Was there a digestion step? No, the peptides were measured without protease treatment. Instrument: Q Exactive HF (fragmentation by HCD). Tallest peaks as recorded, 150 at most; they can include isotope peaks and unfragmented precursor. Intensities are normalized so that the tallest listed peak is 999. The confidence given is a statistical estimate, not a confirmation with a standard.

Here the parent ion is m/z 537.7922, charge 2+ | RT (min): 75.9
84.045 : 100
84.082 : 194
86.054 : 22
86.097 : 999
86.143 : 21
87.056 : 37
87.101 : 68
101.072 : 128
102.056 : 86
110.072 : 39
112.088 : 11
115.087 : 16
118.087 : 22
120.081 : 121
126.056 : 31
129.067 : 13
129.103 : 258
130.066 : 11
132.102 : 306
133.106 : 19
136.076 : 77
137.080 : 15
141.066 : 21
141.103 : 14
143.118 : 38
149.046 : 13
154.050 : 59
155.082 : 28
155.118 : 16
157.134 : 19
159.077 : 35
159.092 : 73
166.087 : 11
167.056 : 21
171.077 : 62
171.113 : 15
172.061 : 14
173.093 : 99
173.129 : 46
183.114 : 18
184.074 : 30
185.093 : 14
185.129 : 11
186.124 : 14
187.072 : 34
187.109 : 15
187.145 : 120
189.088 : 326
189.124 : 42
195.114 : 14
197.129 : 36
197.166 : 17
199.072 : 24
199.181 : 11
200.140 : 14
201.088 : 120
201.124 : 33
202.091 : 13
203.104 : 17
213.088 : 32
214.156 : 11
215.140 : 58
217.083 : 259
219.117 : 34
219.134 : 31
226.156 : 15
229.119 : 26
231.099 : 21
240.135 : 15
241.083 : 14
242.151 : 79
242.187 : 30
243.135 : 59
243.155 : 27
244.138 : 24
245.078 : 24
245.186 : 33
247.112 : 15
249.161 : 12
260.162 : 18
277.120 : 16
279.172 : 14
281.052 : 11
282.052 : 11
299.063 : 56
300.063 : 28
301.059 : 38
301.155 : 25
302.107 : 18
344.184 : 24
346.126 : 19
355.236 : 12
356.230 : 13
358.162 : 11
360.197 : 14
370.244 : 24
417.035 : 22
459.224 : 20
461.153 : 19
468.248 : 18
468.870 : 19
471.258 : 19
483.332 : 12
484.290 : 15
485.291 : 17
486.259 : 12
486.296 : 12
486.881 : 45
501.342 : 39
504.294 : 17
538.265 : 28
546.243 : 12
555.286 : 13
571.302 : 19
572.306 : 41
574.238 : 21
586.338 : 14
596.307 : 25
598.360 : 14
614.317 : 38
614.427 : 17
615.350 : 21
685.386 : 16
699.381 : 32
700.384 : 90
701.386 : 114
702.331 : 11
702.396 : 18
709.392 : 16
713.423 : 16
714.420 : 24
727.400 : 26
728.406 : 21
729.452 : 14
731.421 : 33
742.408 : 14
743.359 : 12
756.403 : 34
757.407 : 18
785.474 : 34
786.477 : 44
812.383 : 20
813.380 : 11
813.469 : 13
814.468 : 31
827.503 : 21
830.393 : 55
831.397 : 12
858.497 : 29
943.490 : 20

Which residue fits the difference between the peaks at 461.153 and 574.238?
The gap is 113.085, which matches leucine or isoleucine (L/I), residue mass 113.084.

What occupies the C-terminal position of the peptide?
It is leucine or isoleucine (L/I).

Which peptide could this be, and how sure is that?
SEEDLKQLL
Match probability: 0.99

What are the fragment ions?
84.045 -> Imm-E-H2O | 84.082 -> Imm-K-NH3 | 86.097 -> Imm-L/I | 87.101 -> Imm-L/I M+1 | 101.072 -> Imm-Q | 102.056 -> Imm-E | 132.102 -> y(1) | 133.106 -> y(1) M+1 | 189.088 -> a(2) | 199.072 -> b(2)-H2O | 217.083 -> b(2) | 245.186 -> y(2) | 346.126 -> b(3) | 355.236 -> y(3)-H2O | 358.162 -> EDL internal | 370.244 -> LKQ internal | 461.153 -> b(4) | 483.332 -> y(4)-H2O | 486.259 -> EDLK internal | 501.342 -> y(4) | 546.243 -> a(5) | 574.238 -> b(5) | 614.427 -> y(5) | 702.331 -> b(6) | 729.452 -> y(6) | 812.383 -> b(7)-H2O | 813.380 -> b(7)-H2O M+1 | 830.393 -> b(7) | 831.397 -> b(7) M+1 | 858.497 -> y(7)

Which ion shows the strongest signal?
Peak at m/z 86.097, assigned Imm-L/I: the immonium ion of leucine or isoleucine.

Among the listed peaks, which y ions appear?
y1, y2, y4, y5, y6 and y7.

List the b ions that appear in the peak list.
b2, b3, b4, b5, b6 and b7.